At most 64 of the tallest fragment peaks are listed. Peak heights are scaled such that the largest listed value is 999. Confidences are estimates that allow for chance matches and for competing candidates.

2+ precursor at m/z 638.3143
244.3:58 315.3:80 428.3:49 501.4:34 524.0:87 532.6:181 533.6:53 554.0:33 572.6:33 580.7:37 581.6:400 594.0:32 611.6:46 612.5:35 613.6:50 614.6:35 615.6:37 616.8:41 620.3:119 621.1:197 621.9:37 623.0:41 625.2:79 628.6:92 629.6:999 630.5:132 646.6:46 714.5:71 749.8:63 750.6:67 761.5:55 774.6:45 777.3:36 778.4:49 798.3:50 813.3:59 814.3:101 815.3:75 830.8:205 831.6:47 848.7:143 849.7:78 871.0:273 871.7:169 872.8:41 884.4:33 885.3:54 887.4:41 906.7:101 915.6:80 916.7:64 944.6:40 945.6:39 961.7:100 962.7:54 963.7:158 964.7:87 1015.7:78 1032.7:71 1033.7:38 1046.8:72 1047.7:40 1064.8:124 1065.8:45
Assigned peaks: precursor-H2O++ 629.6, y11++ 581.6, y8-H2O+ or b8-H2O+ 830.8, y9+ 963.7, y8+ 848.7, y10+ 1064.8, b9+ 961.7, y6-H2O+ 628.6, y10-H2O++ 524.0, y9+ 13C 964.7, y3+ 315.3, y8+ 13C 849.7, b10-NH3+ 1015.7, y10-H2O+ 1046.8, b10+ 1032.7, y2+ 244.3, y7+ 761.5, b9+ 13C 962.7, y6+ 646.6, y10+ 13C 1065.8, b9-NH3+ 944.6, b10+ 13C 1033.7
Possible peptides:
1. NPTDSDFALAPK | very strong
Molecular formula: C56H86N14O20
Matched intensity: 52%
Neutral mass: 1274.614 Da
Order taken from the database: F7-L9, P11-K12

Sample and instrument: The sample material stems from Selaginella moellendorffii. Conditions of this sample: run type: fraction series; material: green tissue; extract: native protein extract, size exclusion chromatography; fraction: SEC fraction 30. Proteins were digested with trypsin. Analysis was carried out on Orbitrap Fusion Lumos. Fragments were measured at unit resolution, so match them within 0.5 m/z.